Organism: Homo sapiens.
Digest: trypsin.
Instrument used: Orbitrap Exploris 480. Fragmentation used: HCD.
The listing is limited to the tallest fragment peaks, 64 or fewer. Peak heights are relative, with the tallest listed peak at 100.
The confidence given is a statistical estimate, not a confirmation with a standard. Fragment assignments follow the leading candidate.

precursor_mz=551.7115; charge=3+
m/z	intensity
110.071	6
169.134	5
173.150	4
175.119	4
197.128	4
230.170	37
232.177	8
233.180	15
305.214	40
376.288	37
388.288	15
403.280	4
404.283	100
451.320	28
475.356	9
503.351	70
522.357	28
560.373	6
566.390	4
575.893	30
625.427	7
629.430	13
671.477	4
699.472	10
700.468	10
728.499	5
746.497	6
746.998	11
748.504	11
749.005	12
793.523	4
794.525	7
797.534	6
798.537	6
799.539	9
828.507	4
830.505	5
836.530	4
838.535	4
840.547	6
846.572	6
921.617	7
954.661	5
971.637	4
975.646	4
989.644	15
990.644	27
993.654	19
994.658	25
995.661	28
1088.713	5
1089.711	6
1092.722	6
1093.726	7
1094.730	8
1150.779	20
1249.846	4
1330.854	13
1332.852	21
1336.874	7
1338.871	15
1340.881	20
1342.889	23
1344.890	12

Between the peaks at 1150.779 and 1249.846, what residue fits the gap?
A residue mass of 99.068, that of valine (V), matches the observed gap of 99.067.

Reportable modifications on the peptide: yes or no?
Yes; a TMTpro tag on the N-terminus, a TMTpro tag on K5 and a TMTpro tag on K7.

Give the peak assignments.
| m/z | ion |
|---|---|
| 451.320 | y1 +K[TMTpro] |
| 522.357 | y2 +A |
| 954.661 | y3 +K[TMTpro] |
| 1150.779 | y5 +PV |
| 575.893 | y5^2 |
| 1249.846 | y6 +V |
| 625.427 | y6^2 |
| 404.283 | b1 +[TMTpro]-V |
| 503.351 | b2 +V |
| 699.472 | b4 +PV |
| 566.390 | b5^2 +K[TMTpro] |
| 376.288 | a1 |
| 475.356 | a2 |
| 671.477 | a4 |
| 629.430 | int. PVK[TMTpro] |
| 700.468 | int. PVK[TMTpro]A |
| 728.499 | int. VPVK[TMTpro] |
| 305.214 | intact tag |

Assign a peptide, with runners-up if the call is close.
[TMTpro]-VVPVK[TMTpro]AK[TMTpro]
Posterior probability: 0.99

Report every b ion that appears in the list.
b1, b2, b4 and b5.